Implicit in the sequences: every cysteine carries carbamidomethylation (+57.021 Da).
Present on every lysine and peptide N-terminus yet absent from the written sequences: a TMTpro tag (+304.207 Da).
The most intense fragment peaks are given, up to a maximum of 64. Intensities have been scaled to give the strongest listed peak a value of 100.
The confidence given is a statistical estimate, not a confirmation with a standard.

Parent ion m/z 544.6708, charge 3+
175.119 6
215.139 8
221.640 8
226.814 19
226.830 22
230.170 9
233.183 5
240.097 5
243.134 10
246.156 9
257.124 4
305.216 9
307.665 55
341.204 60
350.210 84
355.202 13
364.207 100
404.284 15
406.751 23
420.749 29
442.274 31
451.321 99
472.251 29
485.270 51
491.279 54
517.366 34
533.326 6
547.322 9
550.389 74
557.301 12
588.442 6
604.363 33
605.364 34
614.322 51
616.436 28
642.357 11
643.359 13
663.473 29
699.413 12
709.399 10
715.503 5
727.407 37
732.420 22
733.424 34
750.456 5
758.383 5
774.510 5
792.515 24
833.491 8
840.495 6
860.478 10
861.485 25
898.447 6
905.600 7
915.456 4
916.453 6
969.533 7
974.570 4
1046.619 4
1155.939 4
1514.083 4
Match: HN[Deamidated]GIIELVK [0.99]
Mods: deamidation on N2; Molecular formula: C62[13C]14H128N14[15N]4O20; Monoisotopic mass: 1630.9903 Da; Mass error: +0.1 ppm; Intensity explained: 51%; Cleavages seen: 8 of 8; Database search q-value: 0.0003; Measured neutral mass: 1630.991 Da
Peaks accounted for:
| m/z | ion |
|---|---|
| 215.139 | internal-IE-CO |
| 221.640 | b1++ |
| 243.134 | internal-IE |
| 305.216 | tag ion |
| 307.665 | b3++ |
| 355.202 | b4-H2O++ |
| 364.207 | b4++ |
| 420.749 | b5++ |
| 442.274 | b1+ |
| 451.321 | y1+ |
| 485.270 | b6++ |
| 550.389 | y2+ |
| 557.301 | b2+ |
| 614.322 | b3+ |
| 663.473 | y3+ |
| 699.413 | a4+ |
| 709.399 | b4-H2O+ |
| 727.407 | b4+ |
| 774.510 | y4-H2O+ |
| 792.515 | y4+ |
| 840.495 | b5+ |
| 905.600 | y5+ |
| 969.533 | b6+ |

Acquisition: Proteolytic enzyme: trypsin. MS used: Orbitrap Fusion Lumos.